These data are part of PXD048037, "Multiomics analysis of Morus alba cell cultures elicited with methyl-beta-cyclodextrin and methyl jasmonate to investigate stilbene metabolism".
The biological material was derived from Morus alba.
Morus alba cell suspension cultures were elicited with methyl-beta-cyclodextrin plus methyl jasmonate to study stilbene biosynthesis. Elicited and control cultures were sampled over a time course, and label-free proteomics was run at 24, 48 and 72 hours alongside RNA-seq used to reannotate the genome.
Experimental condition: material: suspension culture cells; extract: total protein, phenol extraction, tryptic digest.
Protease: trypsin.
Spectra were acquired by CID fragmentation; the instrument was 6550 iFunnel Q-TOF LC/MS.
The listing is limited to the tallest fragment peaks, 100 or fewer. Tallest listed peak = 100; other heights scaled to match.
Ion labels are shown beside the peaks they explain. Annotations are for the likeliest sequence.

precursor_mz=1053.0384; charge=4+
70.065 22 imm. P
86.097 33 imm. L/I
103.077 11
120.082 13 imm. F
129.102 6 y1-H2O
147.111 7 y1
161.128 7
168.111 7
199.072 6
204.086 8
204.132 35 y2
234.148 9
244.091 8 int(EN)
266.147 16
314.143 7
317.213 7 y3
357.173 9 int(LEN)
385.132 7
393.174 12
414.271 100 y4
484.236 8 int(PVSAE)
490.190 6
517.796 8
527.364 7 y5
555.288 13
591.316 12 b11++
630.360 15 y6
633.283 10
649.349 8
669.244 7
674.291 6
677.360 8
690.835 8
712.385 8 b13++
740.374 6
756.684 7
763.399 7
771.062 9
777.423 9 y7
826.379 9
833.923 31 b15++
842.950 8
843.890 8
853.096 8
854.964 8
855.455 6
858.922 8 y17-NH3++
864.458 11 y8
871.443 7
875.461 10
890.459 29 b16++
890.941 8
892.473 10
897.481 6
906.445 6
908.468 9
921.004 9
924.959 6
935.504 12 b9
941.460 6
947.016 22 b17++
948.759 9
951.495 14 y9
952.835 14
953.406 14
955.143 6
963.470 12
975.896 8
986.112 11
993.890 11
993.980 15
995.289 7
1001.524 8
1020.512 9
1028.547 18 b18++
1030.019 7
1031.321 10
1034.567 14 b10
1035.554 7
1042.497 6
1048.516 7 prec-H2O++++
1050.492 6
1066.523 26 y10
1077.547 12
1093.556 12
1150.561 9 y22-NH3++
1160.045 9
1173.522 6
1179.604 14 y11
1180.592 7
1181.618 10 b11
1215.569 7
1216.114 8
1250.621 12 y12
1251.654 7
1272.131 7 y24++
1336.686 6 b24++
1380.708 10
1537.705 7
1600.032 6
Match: AAIRDPDPVVFLENELLYGESFPVSAEALDSSFCLPIGK
Probability: 0.99
Mods: none; Error: +5.2 ppm; Share of listed intensity explained: 49%; Backbone bonds with an ion: 21 of 38; Source protein: Pyruvate dehydrogenase E1 component subunit beta (L484_017496, W9QLC8); Protein positions: 195-233; Neutral mass: 4208.124 Da; Order not shown by the fragments: A1-V9, L12-E13, N14-E15, G19-V24, S25-E27